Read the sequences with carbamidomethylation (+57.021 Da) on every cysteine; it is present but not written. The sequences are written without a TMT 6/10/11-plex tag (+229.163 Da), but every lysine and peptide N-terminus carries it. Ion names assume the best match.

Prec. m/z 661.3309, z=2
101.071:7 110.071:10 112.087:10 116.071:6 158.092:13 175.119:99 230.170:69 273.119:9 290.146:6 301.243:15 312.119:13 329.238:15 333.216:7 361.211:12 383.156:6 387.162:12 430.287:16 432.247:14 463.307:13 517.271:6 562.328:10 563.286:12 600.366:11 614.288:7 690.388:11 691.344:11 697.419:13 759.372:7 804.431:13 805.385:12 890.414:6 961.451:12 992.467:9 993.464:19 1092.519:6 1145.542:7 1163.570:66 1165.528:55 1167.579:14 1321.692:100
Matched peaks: 175.119 is y1, 230.170 is whole tag, 432.247 is b2, 158.092 is y1-NH3, 805.385 is b5, 563.286 is b3, 361.211 is b1, 961.451 is y8, 387.162 is y3-NH3, 691.344 is b4, 112.087 is R-NH3 immonium, 273.119 is y2-NH3, 333.216 is a1, 101.071 is Q immonium, 759.372 is y6, 614.288 is y5-NH3, 517.271 is y4, 890.414 is y7, 290.146 is y2
Possible sequences: {"MAMQNLNDR": "99%"}
PTMs: only the fixed ones
Elemental formula: C50[13C]4H93N16[15N]O17S2
Matched intensity: 44%
Bonds covered: 7 of 8
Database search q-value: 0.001
From protein: Keratin, type I cytoskeletal 20 (KRT20, P35900)
Position in protein: 72-80
Organism: Homo sapiens
Precursor neutral mass: 1320.647 Da
Residues whose order the peaks leave open: L6-N7

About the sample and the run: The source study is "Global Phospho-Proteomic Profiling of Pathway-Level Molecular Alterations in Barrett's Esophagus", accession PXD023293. organism=Homo sapiens. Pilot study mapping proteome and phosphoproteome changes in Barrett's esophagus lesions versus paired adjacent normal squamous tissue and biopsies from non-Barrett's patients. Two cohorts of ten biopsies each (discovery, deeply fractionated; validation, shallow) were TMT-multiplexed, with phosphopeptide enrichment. Experimental condition: material: esophageal biopsy; multiplexed: Barrett's esophagus, paired adjacent normal and non-Barrett's control biopsies. Protein cleavage by trypsin. Mass spectrometer used: Q Exactive HF-X. Charge deconvolution was applied to those fragments whose charge was readable.